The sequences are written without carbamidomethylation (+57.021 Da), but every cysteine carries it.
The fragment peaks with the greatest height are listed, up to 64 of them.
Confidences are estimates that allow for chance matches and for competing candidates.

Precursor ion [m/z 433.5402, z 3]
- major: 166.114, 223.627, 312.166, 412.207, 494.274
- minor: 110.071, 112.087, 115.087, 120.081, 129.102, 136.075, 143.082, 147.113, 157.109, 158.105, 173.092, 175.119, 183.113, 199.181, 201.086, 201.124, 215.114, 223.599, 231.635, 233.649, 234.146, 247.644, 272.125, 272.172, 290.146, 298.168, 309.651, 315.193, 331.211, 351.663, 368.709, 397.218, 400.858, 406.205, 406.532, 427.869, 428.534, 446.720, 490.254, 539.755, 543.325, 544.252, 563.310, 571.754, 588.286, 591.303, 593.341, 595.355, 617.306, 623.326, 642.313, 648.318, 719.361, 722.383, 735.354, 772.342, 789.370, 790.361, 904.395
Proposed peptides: {"RWFTM(ox)DDRR": "99%"}
Theoretical neutral mass: 1297.5986 Da | Share of listed intensity explained: 47% | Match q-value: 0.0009 | Neutral mass: 1297.599 Da | Order taken from the database: W2-F3, M5-D6
Peak assignments:
- imm R-NH3, 112.087
- imm F, 120.081
- y1-H2O, 157.109
- y2 2+, 166.114
- y1, 175.119
- y3-NH3 2+, 215.114
- y3 2+, 223.627
- a2, 315.193
- p-CH4SO 3+, 412.207
- b3, 490.254
- y8-CH4SO 2+, 539.755
- y4-NH3, 544.252
- a4, 563.310
- y8 2+, 571.754
- b4, 591.303
- b6-CH4SO, 789.370
- b7-CH4SO, 904.395
Probably co-isolated: AAEVYGVR [z=2] - b2 143.082, b3 272.125, y3 331.211, y4 494.274, y5 593.341, y6 722.383

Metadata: Species listed for the study: Homo sapiens and Mus musculus. Sample conditions: strain: C57BL/6; material: cerebellum; genotype: Sacs knockout; extract: whole tissue lysate (8 M urea); method: Orbitrap Exploris 480. Peptides were produced with trypsin as the protease. Note that fragmentation was by HCD.